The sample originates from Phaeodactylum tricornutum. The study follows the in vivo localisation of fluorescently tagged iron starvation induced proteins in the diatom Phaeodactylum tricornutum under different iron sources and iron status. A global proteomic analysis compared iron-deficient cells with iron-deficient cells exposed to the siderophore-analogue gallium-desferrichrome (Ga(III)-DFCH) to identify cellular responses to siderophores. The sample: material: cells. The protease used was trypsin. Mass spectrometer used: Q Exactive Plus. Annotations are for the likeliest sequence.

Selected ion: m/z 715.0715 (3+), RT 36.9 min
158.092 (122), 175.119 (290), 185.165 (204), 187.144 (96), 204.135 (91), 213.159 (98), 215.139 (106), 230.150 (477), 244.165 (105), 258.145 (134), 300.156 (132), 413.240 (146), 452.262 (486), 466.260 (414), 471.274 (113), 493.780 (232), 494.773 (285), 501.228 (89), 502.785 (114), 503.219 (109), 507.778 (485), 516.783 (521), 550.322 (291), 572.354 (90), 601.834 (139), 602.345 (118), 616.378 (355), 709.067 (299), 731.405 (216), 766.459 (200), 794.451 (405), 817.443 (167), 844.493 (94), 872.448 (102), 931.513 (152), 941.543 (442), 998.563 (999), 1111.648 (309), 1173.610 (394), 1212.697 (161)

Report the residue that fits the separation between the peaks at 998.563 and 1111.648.
The residue matching the gap of 113.085 is leucine or isoleucine (L/I), residue mass 113.084.

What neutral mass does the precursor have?
The calculation (m/z − 1.00728) × 3 returns 2142.193 Da.

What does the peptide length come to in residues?
The peptide is 19 residues long.

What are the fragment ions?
{"y1 +R": 175.119, "y5": 616.378, "y6 +D": 731.405, "y7 +L": 844.493, "y8 +P": 941.543, "y8^2": 471.274, "y9 +G": 998.563, "y10 +I": 1111.648, "y11 +T": 1212.697, "b2 +IV": 213.159, "b7": 794.451, "b8 +H": 931.513, "b8^2": 466.260, "b9^2 +T": 516.783, "b11^2 +IG": 601.834, "y1-NH3": 158.092, "b9-H2O^2": 507.778, "a2": 185.165, "a7": 766.459, "p-H2O^3": 709.067, "internal-TI-CO": 187.144, "internal-TI": 215.139}

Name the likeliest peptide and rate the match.
IVERPQAHTIGPLDQVTIR, near certain

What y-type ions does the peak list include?
y1, y5, y6, y7, y8, y9, y10 and y11.

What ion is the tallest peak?
The peak at m/z 998.563 comes from y9, that is, the last 9 residues (GPLDQVTIR), charge 1+.

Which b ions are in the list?
b2, b7, b8, b9 and b11.

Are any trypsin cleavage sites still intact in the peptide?
None were missed.